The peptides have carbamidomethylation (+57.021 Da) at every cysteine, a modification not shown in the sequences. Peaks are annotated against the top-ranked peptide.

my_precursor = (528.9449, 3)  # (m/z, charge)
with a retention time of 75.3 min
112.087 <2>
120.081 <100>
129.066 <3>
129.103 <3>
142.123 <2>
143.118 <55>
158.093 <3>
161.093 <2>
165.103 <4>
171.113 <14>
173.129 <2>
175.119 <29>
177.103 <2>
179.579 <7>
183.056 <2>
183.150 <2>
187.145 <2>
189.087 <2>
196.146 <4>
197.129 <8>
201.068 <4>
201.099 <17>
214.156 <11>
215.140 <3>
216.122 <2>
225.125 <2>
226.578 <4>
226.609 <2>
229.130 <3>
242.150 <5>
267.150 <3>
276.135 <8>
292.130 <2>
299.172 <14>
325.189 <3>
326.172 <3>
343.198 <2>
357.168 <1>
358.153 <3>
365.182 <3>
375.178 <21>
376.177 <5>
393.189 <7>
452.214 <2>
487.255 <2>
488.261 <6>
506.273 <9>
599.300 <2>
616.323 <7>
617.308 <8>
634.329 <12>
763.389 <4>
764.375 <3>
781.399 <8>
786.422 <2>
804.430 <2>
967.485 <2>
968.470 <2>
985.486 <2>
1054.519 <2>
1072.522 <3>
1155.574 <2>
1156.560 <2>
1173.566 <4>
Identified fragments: 175.119 [y1 +R]; 393.189 [y2 +W(diox)]; 506.273 [y3 +I]; 634.329 [y4 +Q]; 781.399 [y5 +F]; 985.486 [y7 +GF]; 1072.522 [y8 +S]; 1173.566 [y9 +T]; 171.113 [b2 +GI]; 299.172 [b3 +Q]; 804.430 [b8]; 158.093 [y1-NH3]; 375.178 [y2-H2O]; 488.261 [y3-H2O]; 616.323 [y4-H2O]; 617.308 [y4-NH3]; 764.375 [y5-NH3]; 968.470 [y7-NH3]; 1054.519 [y8-H2O]; 786.422 [b8-H2O]; 143.118 [a2]; 161.093 [int(TS-CO)]; 187.145 [int(IT-CO)]; 189.087 [int(TS)]; 197.129 [int(IT-H2O)]; 214.156 [int(IQ-CO)]; 215.140 [int(IT)]; 242.150 [int(IQ)]; 276.135 [int(FQ)]; 292.130 [int(SGF)]; 325.189 [int(QIT-H2O)]; 343.198 [int(QIT)]; 112.087 [Imm-R-NH3]; 120.081 [Imm-F]
ID: GIQITSGFFQIW(diox)R
Match probability: 0.90
PTMs: dioxidation on W12
Theoretical neutral mass: 1583.8096 Da
Precursor neutral mass: 1583.813 Da

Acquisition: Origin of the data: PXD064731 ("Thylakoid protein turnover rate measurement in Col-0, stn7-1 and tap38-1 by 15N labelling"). The sample was obtained from Arabidopsis thaliana. The sample: strain: Col-0; genotype: wild type; treatment: 15N metabolic labelling. Proteins were proteolysed with trypsin. For these measurements the instrument was Orbitrap Exploris 240 and fragmentation was done by HCD.